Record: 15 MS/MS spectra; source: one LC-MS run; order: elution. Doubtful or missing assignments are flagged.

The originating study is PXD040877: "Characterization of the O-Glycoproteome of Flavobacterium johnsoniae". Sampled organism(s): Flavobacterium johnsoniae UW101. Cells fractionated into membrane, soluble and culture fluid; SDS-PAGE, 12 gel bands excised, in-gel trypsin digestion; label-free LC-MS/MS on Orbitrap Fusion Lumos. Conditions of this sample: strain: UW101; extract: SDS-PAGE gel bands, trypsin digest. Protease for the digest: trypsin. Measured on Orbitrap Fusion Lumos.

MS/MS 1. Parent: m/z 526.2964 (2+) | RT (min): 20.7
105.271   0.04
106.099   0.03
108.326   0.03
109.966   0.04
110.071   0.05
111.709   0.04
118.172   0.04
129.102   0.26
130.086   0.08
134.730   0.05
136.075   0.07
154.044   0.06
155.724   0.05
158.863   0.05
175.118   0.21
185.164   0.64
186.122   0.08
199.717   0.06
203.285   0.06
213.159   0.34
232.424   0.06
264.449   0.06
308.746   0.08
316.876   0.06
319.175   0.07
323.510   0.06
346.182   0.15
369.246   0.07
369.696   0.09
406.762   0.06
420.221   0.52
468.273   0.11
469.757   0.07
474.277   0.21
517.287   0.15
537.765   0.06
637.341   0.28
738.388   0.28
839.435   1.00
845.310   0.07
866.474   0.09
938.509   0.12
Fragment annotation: 136.075 (imm. Y); 175.118 (y(1)); 185.164 (a(2)); 186.122 (int KG); 213.159 (b(2)); 319.175 (y(5)++); 346.182 (y(3)); 369.696 (y(6)++); 420.221 (y(7)++); 469.757 (y(8)++); 474.277 (y(4)); 517.287 (precursor-H2O++); 637.341 (y(5)); 738.388 (y(6)); 839.435 (y(7)); 938.509 (y(8))
Candidate: LVTTYKGNR
Probability correct: 99%

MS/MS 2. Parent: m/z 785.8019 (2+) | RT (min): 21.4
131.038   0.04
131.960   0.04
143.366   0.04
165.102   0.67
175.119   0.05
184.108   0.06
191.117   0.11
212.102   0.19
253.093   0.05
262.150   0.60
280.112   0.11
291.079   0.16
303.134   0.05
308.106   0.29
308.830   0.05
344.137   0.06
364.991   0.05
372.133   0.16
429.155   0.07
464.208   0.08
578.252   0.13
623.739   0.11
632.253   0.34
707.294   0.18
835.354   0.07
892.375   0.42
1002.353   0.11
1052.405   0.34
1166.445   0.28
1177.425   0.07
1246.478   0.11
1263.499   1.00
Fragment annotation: 175.119 (y(1)); 184.108 (int PN-CO); 212.102 (int PN); 262.150 (y(2)); 280.112 (a(2)); 308.106 (b(2)); 372.133 (int C[+57.0215]PN); 429.155 (int PNC[+57.0215]G); 464.208 (y(4)); 578.252 (y(5)); 623.739 (y(11)-NH3++); 632.253 (y(11)++); 707.294 (y(6)); 835.354 (y(7)); 892.375 (y(8)); 1052.405 (y(9)); 1166.445 (y(10)); 1246.478 (y(11)-NH3); 1263.499 (y(11))
Candidate: FC[+57.0215]PNC[+57.0215]GQENSDSR
Probability correct: 99%

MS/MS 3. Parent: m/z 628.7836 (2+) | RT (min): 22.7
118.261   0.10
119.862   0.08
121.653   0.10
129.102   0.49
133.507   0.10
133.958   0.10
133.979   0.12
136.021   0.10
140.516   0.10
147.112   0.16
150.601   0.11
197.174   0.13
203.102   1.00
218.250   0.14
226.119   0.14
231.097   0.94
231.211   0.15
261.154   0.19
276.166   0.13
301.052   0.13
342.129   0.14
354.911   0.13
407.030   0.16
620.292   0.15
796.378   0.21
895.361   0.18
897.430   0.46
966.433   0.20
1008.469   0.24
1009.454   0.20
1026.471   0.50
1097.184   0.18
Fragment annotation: 129.102 (y(1)-H2O); 147.112 (y(1)); 203.102 (a(2)); 231.097 (b(2)); 342.129 (b(3)-H2O); 796.378 (y(7)); 897.430 (y(8)); 1008.469 (y(9)-H2O); 1026.471 (y(9))
Candidate: TEETESNTFAK
Probability correct: 90%

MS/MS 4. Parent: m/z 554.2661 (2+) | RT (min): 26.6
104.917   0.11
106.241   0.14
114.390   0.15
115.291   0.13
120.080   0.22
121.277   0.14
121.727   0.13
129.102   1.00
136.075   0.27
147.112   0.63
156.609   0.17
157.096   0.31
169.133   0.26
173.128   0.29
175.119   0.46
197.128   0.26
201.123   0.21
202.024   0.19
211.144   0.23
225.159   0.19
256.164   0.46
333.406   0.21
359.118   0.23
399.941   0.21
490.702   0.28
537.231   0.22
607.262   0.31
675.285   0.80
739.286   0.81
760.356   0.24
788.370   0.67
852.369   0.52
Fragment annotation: 129.102 (a(2)); 157.096 (b(2)); 175.119 (y(1)); 256.164 (b(3)); 675.285 (y(6)-CH4SO); 739.286 (y(6)); 788.370 (y(7)-CH4SO); 852.369 (y(7))
Candidate: VGVLGC[+57.0215]M[+15.9949]AER
Probability correct: 90%

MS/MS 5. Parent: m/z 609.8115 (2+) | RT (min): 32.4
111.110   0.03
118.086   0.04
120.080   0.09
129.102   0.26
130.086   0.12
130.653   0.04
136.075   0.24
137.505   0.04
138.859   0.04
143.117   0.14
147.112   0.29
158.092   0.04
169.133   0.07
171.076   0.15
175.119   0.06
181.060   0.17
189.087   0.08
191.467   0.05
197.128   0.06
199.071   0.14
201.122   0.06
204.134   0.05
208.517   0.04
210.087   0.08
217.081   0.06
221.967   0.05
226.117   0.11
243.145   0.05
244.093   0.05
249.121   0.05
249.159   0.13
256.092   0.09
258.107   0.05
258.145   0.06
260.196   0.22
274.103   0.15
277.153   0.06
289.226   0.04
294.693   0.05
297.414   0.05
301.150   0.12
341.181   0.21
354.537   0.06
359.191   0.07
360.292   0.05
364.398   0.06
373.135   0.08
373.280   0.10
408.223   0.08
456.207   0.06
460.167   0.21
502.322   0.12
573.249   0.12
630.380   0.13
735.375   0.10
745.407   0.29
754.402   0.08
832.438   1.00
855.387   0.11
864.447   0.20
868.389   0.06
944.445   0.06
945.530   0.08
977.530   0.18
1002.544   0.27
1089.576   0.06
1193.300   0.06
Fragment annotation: 129.102 (y(1)-H2O); 130.086 (y(1)-NH3); 147.112 (y(1)); 189.087 (a(2)); 199.071 (b(2)-H2O); 201.122 (int LS); 217.081 (b(2)); 244.093 (int DQ); 256.092 (b(3)-H2O); 258.107 (int QE); 258.145 (int SGL); 260.196 (y(2)); 274.103 (b(3)); 373.135 (int DQE); 373.280 (y(3)); 456.207 (b(5)-H2O); 460.167 (int SDQE); 502.322 (y(4)); 630.380 (y(5)); 745.407 (y(6)); 832.438 (y(7)); 945.530 (y(8)); 1002.544 (y(9)); 1089.576 (y(10))
Candidate: ESGLSDQEILK
Probability correct: 99%

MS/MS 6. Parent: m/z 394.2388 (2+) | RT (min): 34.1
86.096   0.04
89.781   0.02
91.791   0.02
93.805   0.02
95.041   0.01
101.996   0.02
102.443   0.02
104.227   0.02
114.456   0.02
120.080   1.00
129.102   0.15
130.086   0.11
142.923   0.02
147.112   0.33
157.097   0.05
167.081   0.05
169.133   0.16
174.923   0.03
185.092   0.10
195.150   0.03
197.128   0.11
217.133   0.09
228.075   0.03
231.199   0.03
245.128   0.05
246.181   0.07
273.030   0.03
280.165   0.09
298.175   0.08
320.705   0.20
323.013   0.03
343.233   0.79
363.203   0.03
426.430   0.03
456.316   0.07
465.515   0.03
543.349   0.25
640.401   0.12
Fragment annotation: 86.096 (imm. L/I); 120.080 (imm. F); 129.102 (y(1)-H2O); 130.086 (y(1)-NH3); 147.112 (y(1)); 157.097 (int PS-CO); 167.081 (int PS-H2O); 169.133 (int PV-CO); 185.092 (int PS); 197.128 (int PV); 217.133 (a(2)); 245.128 (b(2)); 246.181 (y(2)); 280.165 (int PSI-H2O); 298.175 (int PSI); 320.705 (y(6)++); 343.233 (y(3)); 456.316 (y(4)); 543.349 (y(5)); 640.401 (y(6))
Candidate: FPSIPVK
Probability correct: 99%

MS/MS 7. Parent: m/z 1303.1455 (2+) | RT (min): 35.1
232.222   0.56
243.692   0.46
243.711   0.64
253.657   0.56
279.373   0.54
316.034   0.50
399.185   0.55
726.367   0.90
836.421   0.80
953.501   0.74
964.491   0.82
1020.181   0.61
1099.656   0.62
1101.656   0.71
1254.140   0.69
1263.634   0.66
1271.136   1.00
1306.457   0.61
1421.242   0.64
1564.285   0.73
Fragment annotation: 726.367 (b(6)); 836.421 (y(7)); 953.501 (b(8)); 964.491 (y(9))
Candidate: FRGHLDNISNNM[+15.9949]LIGAVNAYNQK
Probability correct: 60%

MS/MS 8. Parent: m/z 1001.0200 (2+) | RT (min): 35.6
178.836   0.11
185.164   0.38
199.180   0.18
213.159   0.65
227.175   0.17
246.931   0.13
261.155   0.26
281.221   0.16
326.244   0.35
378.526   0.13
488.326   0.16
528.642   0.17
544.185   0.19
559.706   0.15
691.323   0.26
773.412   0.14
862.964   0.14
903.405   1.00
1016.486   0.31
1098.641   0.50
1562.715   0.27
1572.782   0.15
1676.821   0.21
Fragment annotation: 185.164 (a(2)); 199.180 (int LI-CO); 213.159 (b(2)); 227.175 (int LI); 261.155 (y(2)); 326.244 (b(3)); 544.185 (int PDSED); 691.323 (y(6)); 903.405 (y(8)); 1016.486 (y(9)); 1098.641 (b(10)); 1562.715 (y(14))
Candidate: VLILSDESKIPDSEDVNK
Probability correct: 90%

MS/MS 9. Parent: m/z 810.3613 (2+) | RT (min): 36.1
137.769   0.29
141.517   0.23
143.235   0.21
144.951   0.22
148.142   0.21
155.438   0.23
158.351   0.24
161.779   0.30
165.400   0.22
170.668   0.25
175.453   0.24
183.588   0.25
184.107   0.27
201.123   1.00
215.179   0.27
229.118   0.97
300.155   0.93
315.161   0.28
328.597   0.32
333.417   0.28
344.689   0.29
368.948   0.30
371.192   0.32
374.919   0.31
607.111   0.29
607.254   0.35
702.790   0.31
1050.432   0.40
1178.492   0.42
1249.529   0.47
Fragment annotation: 201.123 (a(2)); 229.118 (b(2)); 300.155 (b(3)); 371.192 (b(4)); 607.254 (y(5)); 1050.432 (y(8)); 1178.492 (y(9)); 1249.529 (y(10))
Candidate: DLAAAQEQWEEDSK
Probability correct: 90%

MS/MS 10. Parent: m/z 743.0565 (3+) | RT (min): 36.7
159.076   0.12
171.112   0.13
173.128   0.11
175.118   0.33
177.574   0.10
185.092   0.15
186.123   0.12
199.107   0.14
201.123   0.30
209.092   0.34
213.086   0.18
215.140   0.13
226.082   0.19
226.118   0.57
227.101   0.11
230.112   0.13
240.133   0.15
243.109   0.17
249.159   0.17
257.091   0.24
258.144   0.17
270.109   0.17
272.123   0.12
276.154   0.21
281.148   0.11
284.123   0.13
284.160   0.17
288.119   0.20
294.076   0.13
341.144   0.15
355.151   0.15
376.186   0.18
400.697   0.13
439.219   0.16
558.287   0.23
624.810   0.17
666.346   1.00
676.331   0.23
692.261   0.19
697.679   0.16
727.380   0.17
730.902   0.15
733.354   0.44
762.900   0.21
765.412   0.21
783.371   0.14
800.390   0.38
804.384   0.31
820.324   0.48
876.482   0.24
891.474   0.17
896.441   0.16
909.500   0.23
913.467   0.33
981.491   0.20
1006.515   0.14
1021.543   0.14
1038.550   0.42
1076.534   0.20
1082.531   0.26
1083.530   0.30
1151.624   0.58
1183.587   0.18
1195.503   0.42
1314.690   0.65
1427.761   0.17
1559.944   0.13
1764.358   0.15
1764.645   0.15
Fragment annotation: 226.118 (b(2)-NH3); 258.144 (y(2)-H2O); 276.154 (y(2)); 400.697 (b(7)++); 439.219 (y(3)); 558.287 (b(5)); 783.371 (b(7)-NH3); 800.390 (b(7)); 896.441 (b(8)-NH3); 909.500 (y(7)); 913.467 (b(8)); 1038.550 (y(8)); 1076.534 (b(9)); 1151.624 (y(9)); 1314.690 (y(10)); 1427.761 (y(11))
Candidate: NKSDINQLYLETQKLYEK
Probability correct: 90%

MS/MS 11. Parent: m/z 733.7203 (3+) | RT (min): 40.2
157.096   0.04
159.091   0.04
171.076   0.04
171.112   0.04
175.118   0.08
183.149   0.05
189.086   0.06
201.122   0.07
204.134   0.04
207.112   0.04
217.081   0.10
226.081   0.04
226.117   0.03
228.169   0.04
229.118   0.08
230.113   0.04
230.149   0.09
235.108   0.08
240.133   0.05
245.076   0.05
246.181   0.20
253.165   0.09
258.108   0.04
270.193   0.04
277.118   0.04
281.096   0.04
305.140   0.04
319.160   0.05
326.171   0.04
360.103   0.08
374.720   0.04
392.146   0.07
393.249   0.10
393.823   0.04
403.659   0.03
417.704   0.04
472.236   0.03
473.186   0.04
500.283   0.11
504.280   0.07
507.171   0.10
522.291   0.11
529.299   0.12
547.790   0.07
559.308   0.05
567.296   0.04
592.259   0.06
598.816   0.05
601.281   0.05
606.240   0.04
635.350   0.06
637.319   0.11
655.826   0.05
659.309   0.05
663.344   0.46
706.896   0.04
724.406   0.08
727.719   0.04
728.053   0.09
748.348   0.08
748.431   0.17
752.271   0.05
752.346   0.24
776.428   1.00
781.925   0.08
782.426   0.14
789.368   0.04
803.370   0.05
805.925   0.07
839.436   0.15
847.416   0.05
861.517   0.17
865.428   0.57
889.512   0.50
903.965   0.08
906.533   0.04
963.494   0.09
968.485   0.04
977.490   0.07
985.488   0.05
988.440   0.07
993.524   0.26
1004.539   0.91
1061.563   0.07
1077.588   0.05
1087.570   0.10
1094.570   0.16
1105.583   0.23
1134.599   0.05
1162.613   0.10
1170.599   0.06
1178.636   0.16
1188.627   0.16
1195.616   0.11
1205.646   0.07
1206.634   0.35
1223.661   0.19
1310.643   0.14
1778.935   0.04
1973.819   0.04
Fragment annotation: 189.086 (int DT-CO); 201.122 (int ID-CO); 217.081 (int DT); 228.169 (y(2)-H2O); 229.118 (int ID); 230.149 (int TK); 245.076 (int DE); 246.181 (y(2)); 253.165 (b(2)-NH3); 270.193 (b(2)); 277.118 (int EF); 319.160 (y(5)++); 360.103 (int DDE); 392.146 (int DEF); 393.249 (y(3)); 472.236 (int KLDD); 473.186 (int LDDE); 500.283 (b(4)); 504.280 (y(4)-H2O); 507.171 (int DDEF); 522.291 (y(4)); 547.790 (y(9)++); 635.350 (a(5)); 637.319 (y(5)); 655.826 (y(11)++); 663.344 (b(5)); 724.406 (b(12)++); 727.719 (precursor-H2O+++); 728.053 (precursor-NH3+++); 748.431 (a(6)); 752.346 (y(6)); 776.428 (b(6)); 781.925 (b(13)++); 782.426 (b(13)++ iso1); 839.436 (b(14)++); 847.416 (y(7)-H2O); 861.517 (a(7)); 865.428 (y(7)); 889.512 (b(7)); 903.965 (b(15)++); 968.485 (b(16)-H2O++); 977.490 (b(16)++); 993.524 (y(8)); 1004.539 (b(8)); 1077.588 (a(9)); 1087.570 (b(9)-H2O); 1094.570 (y(9)); 1105.583 (b(9)); 1178.636 (a(10)); 1188.627 (b(10)-H2O); 1195.616 (y(10)); 1206.634 (b(10)); 1310.643 (y(11))
Candidate: IRTEYLIDTTKLDDEFVK
Probability correct: 99%

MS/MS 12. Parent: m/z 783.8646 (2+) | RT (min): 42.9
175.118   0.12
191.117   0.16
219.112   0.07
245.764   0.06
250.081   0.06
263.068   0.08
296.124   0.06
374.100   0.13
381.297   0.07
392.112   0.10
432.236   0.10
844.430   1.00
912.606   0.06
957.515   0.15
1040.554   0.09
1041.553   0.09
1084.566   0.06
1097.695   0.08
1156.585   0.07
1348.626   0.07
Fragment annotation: 175.118 (y(1)); 191.117 (a(2)); 219.112 (b(2)); 263.068 (int DM[+15.9949]); 374.100 (int EDM[+15.9949]-H2O); 392.112 (int EDM[+15.9949]); 432.236 (y(3)); 844.430 (y(7)); 957.515 (y(8)); 1040.554 (y(9)-CH4SO); 1041.553 (y(9)-CH4SO iso1); 1348.626 (y(11))
Candidate: AFEDM[+15.9949]LPESVAWR
Probability correct: 90%

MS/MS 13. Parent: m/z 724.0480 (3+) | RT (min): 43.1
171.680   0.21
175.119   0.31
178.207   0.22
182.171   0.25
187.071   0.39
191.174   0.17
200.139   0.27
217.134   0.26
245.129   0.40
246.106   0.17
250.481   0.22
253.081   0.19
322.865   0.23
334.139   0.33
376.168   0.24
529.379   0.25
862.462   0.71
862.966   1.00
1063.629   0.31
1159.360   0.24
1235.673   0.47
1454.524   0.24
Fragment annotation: 175.119 (y(1)); 187.071 (b(2)); 200.139 (y(3)-NH3++); 217.134 (int PF-CO); 245.129 (int PF); 334.139 (b(3)); 376.168 (int PFM); 529.379 (y(4)); 862.462 (y(14)++); 862.966 (y(14)++ iso1); 1063.629 (y(8)); 1235.673 (y(10))
Candidate: GEFLPFMIGDKNYELLKR
Probability correct: 45%
Not ruled out: GEFIPFMIGDKNYELLKR 45%
I/L variants: identical fragment masses.

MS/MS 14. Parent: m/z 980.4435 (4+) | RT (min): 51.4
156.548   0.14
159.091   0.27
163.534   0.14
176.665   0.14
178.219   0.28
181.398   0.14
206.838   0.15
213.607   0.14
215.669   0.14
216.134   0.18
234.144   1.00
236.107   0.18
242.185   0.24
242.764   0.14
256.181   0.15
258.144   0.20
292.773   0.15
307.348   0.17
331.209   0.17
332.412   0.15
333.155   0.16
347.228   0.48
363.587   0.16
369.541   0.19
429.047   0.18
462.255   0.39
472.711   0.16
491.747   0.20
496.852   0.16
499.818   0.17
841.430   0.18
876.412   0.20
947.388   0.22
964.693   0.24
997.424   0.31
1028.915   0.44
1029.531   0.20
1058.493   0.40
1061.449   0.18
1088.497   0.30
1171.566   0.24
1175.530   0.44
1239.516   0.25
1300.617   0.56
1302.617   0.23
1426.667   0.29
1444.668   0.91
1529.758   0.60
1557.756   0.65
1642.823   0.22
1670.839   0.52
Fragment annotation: 159.091 (imm. W); 216.134 (y(2)-H2O); 234.144 (y(2)); 242.185 (int IK); 258.144 (int SGI); 347.228 (y(3)); 462.255 (y(4)); 876.412 (y(8)); 1058.493 (b(9)); 1088.497 (y(10)-CH4SO); 1171.566 (b(10)); 1175.530 (y(11)-CH4SO); 1239.516 (y(11)); 1300.617 (b(11)); 1426.667 (b(13)-H2O); 1444.668 (b(13)); 1529.758 (a(14)); 1557.756 (b(14)); 1670.839 (b(15))
Candidate: EGNDLLREMLESGIIKYGDDFM[+15.9949]HSM[+15.9949]ENGGWDLSK
Probability correct: 90%

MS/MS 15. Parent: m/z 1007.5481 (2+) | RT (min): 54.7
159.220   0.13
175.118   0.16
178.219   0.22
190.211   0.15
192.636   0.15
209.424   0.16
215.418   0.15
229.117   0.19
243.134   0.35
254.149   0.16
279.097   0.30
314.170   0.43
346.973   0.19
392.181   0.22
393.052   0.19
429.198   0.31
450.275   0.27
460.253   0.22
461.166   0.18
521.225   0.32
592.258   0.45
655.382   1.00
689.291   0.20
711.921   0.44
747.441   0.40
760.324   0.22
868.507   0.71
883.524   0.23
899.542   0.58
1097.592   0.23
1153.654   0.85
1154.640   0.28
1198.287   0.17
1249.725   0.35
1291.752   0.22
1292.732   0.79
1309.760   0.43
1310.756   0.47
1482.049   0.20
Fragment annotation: 175.118 (y(1)); 229.117 (int DL); 243.134 (int LE); 279.097 (b(2)); 314.170 (int LEA); 392.181 (b(3)); 429.198 (int DLEA); 521.225 (b(4)); 592.258 (b(5)); 655.382 (y(12)++); 711.921 (y(13)++); 747.441 (y(14)++); 868.507 (y(16)++); 899.542 (y(8)); 1291.752 (y(12)-H2O); 1292.732 (y(12)-NH3); 1309.760 (y(12)); 1310.756 (y(12) iso1)
Candidate: YDLEAIPVVDELGRLVGR
Probability correct: 90%